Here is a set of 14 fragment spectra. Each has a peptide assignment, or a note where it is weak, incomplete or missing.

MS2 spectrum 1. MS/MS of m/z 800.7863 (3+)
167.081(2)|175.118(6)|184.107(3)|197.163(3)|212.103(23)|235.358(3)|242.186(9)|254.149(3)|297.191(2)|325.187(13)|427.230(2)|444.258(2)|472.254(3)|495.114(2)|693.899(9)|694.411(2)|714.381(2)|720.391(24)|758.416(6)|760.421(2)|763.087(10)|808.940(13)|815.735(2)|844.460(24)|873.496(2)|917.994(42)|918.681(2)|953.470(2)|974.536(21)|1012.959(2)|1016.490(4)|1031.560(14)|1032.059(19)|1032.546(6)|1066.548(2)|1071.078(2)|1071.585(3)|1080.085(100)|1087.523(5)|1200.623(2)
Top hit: IKPNIFATEGVIEALC(+57.02)SLLRR
Conf.: 0.99
Modified residues: carbamidomethylation on C16
Elemental formula: C107H182N30O30S
Calculated monoisotopic mass: 2399.3359 Da
Precursor error: +0.5 ppm
Backbone bonds with an ion: 11 of 20
Peaks accounted for:
| m/z | ion |
|---|---|
| 175.12 | y1 |
| 184.11 | PN-CO internal |
| 212.10 | PN internal |
| 242.19 | b2 |
| 325.19 | PNI internal |
| 472.25 | PNIF internal |
| 693.90 | y12^2+ |
| 694.41 | y12^2+ isotope |
| 720.39 | y19^3+ |
| 758.42 | y13^2+ |
| 763.09 | y20^3+ |
| 808.94 | y14^2+ |
| 844.46 | y15^2+ |
| 917.99 | y16^2+ |
| 974.54 | y17^2+ |
| 1031.56 | y18^2+ |
| 1032.06 | y18^2+ isotope |
| 1032.55 | y18^2+ 2nd isotope |
| 1071.08 | y19-H2O^2+ |
| 1071.59 | b10 |
| 1080.09 | y19^2+ |

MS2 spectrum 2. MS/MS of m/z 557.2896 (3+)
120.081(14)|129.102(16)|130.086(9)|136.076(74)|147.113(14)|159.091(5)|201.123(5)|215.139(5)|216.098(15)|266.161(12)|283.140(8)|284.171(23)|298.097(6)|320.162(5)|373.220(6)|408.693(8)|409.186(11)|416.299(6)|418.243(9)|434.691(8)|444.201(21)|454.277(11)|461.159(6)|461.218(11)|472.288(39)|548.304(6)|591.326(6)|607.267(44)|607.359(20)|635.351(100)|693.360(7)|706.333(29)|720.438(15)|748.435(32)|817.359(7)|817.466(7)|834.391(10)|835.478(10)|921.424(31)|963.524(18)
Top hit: RTLTYLSQVYC(+57.02)HK at M+1
Conf.: 0.99
Modified residues: carbamidomethylation on C11
Elemental formula: C74H117N21O21S
Calculated monoisotopic mass: 1667.8454 Da
Backbone bonds with an ion: 9 of 12
Peaks accounted for:
| m/z | ion |
|---|---|
| 129.10 | y1-H2O |
| 130.09 | y1-NH3 |
| 136.08 | immonium Y |
| 147.11 | y1 |
| 201.12 | LS internal |
| 215.14 | TL internal |
| 216.10 | SQ internal |
| 266.16 | y2-H2O |
| 284.17 | y2 |
| 298.10 | C(+57.02)H internal |
| 409.19 | y6-NH3^2+ |
| 444.20 | y3 |
| 454.28 | b4-H2O |
| 461.16 | YC(+57.02)H internal |
| 461.22 | y7^2+ |
| 472.29 | b4 |
| 607.27 | y4 |
| 607.36 | a5 |
| 635.35 | b5 |
| 706.33 | y5 |
| 720.44 | a6 |
| 748.44 | b6 |
| 817.36 | y6-NH3 |
| 834.39 | y6 |
| 921.42 | y7 |
| 963.52 | b8 |

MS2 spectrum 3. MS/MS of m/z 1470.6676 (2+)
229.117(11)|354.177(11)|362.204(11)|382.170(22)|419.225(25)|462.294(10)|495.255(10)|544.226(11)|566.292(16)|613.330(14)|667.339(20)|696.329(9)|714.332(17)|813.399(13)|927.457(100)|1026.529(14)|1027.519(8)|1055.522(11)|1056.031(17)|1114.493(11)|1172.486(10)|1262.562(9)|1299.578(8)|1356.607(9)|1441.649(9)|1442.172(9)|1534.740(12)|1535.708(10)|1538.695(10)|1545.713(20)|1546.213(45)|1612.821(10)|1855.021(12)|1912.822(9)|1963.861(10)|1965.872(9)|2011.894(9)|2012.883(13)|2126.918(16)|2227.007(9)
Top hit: unknown

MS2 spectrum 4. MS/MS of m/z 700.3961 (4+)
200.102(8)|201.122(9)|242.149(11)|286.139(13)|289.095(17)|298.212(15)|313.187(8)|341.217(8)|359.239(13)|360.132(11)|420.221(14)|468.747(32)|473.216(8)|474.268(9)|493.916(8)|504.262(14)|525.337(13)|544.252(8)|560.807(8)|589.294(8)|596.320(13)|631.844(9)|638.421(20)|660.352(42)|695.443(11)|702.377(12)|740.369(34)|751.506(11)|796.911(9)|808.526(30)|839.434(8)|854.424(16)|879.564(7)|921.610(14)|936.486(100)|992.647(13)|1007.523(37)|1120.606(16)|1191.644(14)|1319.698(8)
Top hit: LALVQLLGLAVDLC(+57.02)GAALAPHLDDALR
Conf.: 0.99
Modified residues: carbamidomethylation on C14
Elemental formula: C125H212N34O36S
Calculated monoisotopic mass: 2797.5524 Da
Precursor error: +1.0 ppm
Backbone bonds with an ion: 21 of 26
Peaks accounted for:
| m/z | ion |
|---|---|
| 200.10 | GAA internal |
| 242.15 | QL internal |
| 286.14 | AVD internal |
| 289.10 | C(+57.02)GA internal |
| 298.21 | b3 |
| 313.19 | GAAL internal |
| 341.22 | LVQ internal |
| 359.24 | y3 |
| 360.13 | C(+57.02)GAA internal |
| 420.22 | y7^2+ |
| 468.75 | y8^2+ |
| 474.27 | y4 |
| 493.92 | y14^3+ |
| 504.26 | y9^2+ |
| 525.34 | b5 |
| 560.81 | y10^2+ |
| 589.29 | y5 |
| 596.32 | y11^2+ |
| 631.84 | y12^2+ |
| 638.42 | b6 |
| 660.35 | y13^2+ |
| 702.38 | y6 |
| 740.37 | y14^2+ |
| 751.51 | b7 |
| 796.91 | y15^2+ |
| 808.53 | b8 |
| 839.43 | y7 |
| 854.42 | y16^2+ |
| 921.61 | b9 |
| 936.49 | y8 |
| 992.65 | b10 |
| 1007.52 | y9 |
| 1120.61 | y10 |
| 1191.64 | y11 |
| 1319.70 | y13 |

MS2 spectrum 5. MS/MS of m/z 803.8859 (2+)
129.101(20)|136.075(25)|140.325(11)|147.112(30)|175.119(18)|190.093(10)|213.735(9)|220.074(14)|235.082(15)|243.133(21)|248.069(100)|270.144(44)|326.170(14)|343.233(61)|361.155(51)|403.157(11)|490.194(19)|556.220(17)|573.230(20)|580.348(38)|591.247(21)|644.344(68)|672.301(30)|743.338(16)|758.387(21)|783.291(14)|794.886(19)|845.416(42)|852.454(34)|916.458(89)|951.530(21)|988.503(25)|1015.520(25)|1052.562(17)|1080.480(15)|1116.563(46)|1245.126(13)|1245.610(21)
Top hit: SC(+57.02)LETVASNPGM(+15.99)PVK at M+1
Conf.: 0.99
Modified residues: carbamidomethylation on C2 and oxidation on M12
Elemental formula: C66H112N18O24S2
Calculated monoisotopic mass: 1604.7538 Da
Backbone bonds with an ion: 10 of 14
Peaks accounted for:
| m/z | ion |
|---|---|
| 129.10 | y1-H2O |
| 147.11 | y1 |
| 220.07 | a2 |
| 243.13 | LE internal |
| 248.07 | b2 |
| 343.23 | y3 |
| 361.16 | b3 |
| 403.16 | C(+57.02)LE internal |
| 490.19 | b4 |
| 573.23 | b5-H2O |
| 580.35 | y6-CH4SO |
| 591.25 | b5 |
| 644.34 | y6 |
| 672.30 | b6-H2O |
| 743.34 | b7-H2O |
| 758.39 | y7 |
| 845.42 | y8 |
| 852.45 | y9-CH4SO |
| 916.46 | y9 |
| 951.53 | y10-CH4SO |
| 1015.52 | y10 |
| 1052.56 | y11-CH4SO |
| 1116.56 | y11 |
| 1245.61 | y12 |

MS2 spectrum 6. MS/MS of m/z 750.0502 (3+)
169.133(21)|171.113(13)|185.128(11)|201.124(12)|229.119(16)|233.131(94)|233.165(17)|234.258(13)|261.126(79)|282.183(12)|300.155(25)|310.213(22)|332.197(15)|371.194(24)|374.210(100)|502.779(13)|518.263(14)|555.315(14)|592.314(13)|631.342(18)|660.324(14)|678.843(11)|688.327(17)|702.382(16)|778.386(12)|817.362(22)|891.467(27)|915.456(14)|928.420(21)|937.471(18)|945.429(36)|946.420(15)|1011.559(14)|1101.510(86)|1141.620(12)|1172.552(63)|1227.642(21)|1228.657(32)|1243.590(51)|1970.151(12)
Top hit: M(+15.99)LIFALDALAAGVQEESSTHK at M+1
Conf.: 0.99
Modified residues: oxidation on M1
Elemental formula: C98H159N25O33S
Calculated monoisotopic mass: 2246.1253 Da
Backbone bonds with an ion: 10 of 20
Peaks accounted for:
| m/z | ion |
|---|---|
| 185.13 | AL internal |
| 201.12 | LD-CO internal |
| 229.12 | LD internal |
| 233.13 | a2 |
| 261.13 | b2 |
| 300.16 | ALD internal |
| 310.21 | b3-CH4SO |
| 332.20 | IFA internal |
| 371.19 | ALDA internal |
| 374.21 | b3 |
| 592.31 | b5 |
| 678.84 | y13^2+ |
| 688.33 | y6 |
| 817.36 | y7 |
| 891.47 | b8 |
| 937.47 | y18^2+ |
| 945.43 | y8 |
| 946.42 | y8 isotope |
| 1101.51 | y10 |
| 1172.55 | y11 |
| 1243.59 | y12 |

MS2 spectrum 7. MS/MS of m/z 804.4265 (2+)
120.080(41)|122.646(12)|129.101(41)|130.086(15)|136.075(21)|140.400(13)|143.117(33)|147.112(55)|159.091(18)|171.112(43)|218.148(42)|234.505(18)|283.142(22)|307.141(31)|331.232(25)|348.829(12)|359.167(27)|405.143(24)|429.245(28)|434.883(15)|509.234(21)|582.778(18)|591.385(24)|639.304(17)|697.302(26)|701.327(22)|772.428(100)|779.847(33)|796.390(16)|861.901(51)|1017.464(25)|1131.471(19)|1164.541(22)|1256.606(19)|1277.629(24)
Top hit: unidentified

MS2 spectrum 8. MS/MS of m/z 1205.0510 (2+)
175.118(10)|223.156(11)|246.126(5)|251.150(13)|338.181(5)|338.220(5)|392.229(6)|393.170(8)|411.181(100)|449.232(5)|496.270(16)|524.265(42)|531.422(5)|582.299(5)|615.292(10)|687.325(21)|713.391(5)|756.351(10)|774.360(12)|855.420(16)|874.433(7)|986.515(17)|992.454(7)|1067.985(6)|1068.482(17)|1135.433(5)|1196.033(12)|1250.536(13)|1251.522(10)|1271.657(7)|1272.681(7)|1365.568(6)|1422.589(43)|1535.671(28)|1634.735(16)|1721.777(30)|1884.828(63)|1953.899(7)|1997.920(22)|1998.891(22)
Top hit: C(+57.02)LHIYSVLGDEETFENYYR at M+1
Conf.: 0.99
Modified residues: carbamidomethylation on C1
Elemental formula: C108H154N26O35S
Calculated monoisotopic mass: 2407.0791 Da
Backbone bonds with an ion: 13 of 18
Peaks accounted for:
| m/z | ion |
|---|---|
| 175.12 | y1 |
| 223.16 | LH-CO internal |
| 246.13 | a2 |
| 251.15 | LH internal |
| 338.18 | y2 |
| 393.17 | b3-H2O |
| 411.18 | b3 |
| 496.27 | a4 |
| 524.27 | b4 |
| 615.29 | y4 |
| 687.33 | b5 |
| 756.35 | b6-H2O |
| 774.36 | b6 |
| 855.42 | b7-H2O |
| 986.52 | b8 |
| 992.45 | y7 |
| 1067.99 | y17^2+ |
| 1068.48 | y17^2+ isotope |
| 1196.03 | p-NH3^2+ |
| 1250.54 | y9 |
| 1251.52 | y9 isotope |
| 1365.57 | y10 |
| 1422.59 | y11 |
| 1535.67 | y12 |
| 1634.74 | y13 |
| 1721.78 | y14 |
| 1884.83 | y15 |
| 1997.92 | y16 |
| 1998.89 | y16 isotope |

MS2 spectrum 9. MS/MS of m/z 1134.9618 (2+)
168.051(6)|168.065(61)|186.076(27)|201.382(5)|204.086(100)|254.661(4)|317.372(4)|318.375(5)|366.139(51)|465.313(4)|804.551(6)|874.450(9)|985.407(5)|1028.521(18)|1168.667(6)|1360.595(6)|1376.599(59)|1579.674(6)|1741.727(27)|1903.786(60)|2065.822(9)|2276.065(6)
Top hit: not identified

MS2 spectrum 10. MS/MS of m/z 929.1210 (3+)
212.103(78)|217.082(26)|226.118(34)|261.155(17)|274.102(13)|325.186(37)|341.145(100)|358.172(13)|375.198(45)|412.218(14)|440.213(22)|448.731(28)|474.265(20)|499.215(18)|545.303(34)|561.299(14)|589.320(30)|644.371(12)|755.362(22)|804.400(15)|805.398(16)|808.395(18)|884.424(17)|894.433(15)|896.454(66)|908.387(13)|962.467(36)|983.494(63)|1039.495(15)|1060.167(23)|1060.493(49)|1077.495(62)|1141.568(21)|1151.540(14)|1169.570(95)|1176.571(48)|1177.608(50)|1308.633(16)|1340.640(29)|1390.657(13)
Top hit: FTAEQLHGVWPQDVVDGTC(+57.02)VAVNNK at M+1
Conf.: 0.99
Modified residues: carbamidomethylation on C19
Elemental formula: C122H186N34O39S
Calculated monoisotopic mass: 2783.3337 Da
Backbone bonds with an ion: 14 of 24
Peaks accounted for:
| m/z | ion |
|---|---|
| 226.12 | PQ internal |
| 261.16 | y2 |
| 274.10 | DGT internal |
| 341.15 | PQD internal |
| 358.17 | y3-NH3 |
| 375.20 | y3 |
| 440.21 | PQDV internal |
| 474.27 | y4 |
| 545.30 | y5 |
| 644.37 | y6 |
| 755.36 | b13^2+ |
| 804.40 | y7 |
| 805.40 | y7 isotope |
| 808.40 | y15^2+ |
| 884.42 | b8 |
| 962.47 | y9 |
| 983.49 | b9 |
| 1039.50 | y19-NH3^2+ |
| 1077.50 | y10 |
| 1141.57 | a10 |
| 1169.57 | b10 |
| 1176.57 | y11 |
| 1390.66 | y13 |

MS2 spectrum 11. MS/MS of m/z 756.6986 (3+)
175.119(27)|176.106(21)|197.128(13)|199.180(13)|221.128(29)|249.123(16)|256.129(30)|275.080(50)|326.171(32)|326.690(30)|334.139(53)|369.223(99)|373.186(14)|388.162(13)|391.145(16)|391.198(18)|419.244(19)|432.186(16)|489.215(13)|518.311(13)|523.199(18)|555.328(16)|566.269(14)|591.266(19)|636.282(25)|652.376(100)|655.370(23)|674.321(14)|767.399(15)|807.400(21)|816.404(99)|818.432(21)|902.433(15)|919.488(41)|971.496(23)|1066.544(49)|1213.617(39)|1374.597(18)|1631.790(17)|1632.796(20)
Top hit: FTC(+57.02)NIPGTYFFTYHVLMR at M+1
Conf.: 0.99
Modified residues: carbamidomethylation on C3
Elemental formula: C107H151N25O26S2
Calculated monoisotopic mass: 2266.0704 Da
Backbone bonds with an ion: 11 of 17
Peaks accounted for:
| m/z | ion |
|---|---|
| 175.12 | y1 |
| 221.13 | a2 |
| 249.12 | b2 |
| 256.13 | PGT internal |
| 275.08 | C(+57.02)N internal |
| 388.16 | C(+57.02)NI internal |
| 391.15 | b3-H2O |
| 419.24 | y3 |
| 489.22 | TC(+57.02)NI internal |
| 518.31 | y4 |
| 523.20 | b4 |
| 566.27 | PGTYF internal |
| 636.28 | b5 |
| 655.37 | y5 |
| 807.40 | y13-H2O^2+ |
| 816.40 | y13^2+ |
| 818.43 | y6 |
| 919.49 | y7 |
| 1066.54 | y8 |
| 1213.62 | y9 |
| 1631.79 | y13 |
| 1632.80 | y13 isotope |

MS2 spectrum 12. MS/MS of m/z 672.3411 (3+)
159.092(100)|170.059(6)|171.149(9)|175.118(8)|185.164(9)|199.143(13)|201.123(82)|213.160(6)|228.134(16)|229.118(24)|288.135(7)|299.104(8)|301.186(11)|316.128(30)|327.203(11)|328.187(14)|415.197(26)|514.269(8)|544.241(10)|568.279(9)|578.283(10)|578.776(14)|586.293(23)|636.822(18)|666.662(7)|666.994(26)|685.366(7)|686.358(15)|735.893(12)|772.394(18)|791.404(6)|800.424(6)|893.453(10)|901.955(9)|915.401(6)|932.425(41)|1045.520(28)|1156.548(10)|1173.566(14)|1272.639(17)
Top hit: DLWEVVVQIC(+57.02)SVSSQHK at M+1
Conf.: 0.99
Modified residues: carbamidomethylation on C10
Elemental formula: C88H140N24O28S
Calculated monoisotopic mass: 2012.9990 Da
Backbone bonds with an ion: 11 of 16
Peaks accounted for:
| m/z | ion |
|---|---|
| 159.09 | immonium W |
| 171.15 | VV-CO internal |
| 199.14 | VV internal |
| 201.12 | a2 |
| 228.13 | VQ internal |
| 229.12 | b2 |
| 288.14 | WE-CO internal |
| 316.13 | WE internal |
| 327.20 | VVQ internal |
| 328.19 | EVV internal |
| 415.20 | b3 |
| 514.27 | WEVV internal |
| 544.24 | b4 |
| 568.28 | y5-H2O |
| 578.28 | y10-H2O^2+ |
| 578.78 | y10-NH3^2+ |
| 586.29 | y5 |
| 636.82 | y11^2+ |
| 685.37 | y6 |
| 686.36 | y12^2+ |
| 735.89 | y13^2+ |
| 772.39 | y7 |
| 791.40 | y14-H2O^2+ |
| 800.42 | y14^2+ |
| 893.45 | y15^2+ |
| 915.40 | y8-NH3 |
| 932.43 | y8 |
| 1045.52 | y9 |
| 1156.55 | y10-NH3 |
| 1173.57 | y10 |
| 1272.64 | y11 |

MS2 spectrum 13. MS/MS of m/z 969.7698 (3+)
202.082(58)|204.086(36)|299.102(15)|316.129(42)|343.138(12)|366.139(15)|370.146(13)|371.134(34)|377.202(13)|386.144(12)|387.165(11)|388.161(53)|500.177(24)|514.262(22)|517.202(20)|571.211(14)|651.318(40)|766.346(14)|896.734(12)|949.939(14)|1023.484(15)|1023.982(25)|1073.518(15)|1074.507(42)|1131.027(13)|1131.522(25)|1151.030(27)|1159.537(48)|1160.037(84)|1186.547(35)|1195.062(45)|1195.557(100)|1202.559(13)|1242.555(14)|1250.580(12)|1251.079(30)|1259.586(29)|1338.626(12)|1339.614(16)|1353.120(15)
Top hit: unknown

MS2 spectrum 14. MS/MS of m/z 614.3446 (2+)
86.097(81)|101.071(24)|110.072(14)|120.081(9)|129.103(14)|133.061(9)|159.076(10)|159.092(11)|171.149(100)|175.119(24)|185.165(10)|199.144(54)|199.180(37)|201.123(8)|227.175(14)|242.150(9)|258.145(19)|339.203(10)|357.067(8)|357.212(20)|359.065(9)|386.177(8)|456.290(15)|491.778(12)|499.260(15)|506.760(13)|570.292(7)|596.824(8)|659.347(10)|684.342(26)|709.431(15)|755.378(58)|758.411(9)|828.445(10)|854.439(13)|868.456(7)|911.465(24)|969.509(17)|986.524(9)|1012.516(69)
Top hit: no confident match

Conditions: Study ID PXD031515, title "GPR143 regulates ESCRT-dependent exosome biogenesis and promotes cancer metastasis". The sample is from Homo sapiens. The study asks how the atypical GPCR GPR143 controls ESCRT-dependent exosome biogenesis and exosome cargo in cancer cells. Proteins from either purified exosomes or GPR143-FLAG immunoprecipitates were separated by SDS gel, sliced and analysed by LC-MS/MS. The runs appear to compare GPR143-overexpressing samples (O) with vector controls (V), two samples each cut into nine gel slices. Run on Q Exactive.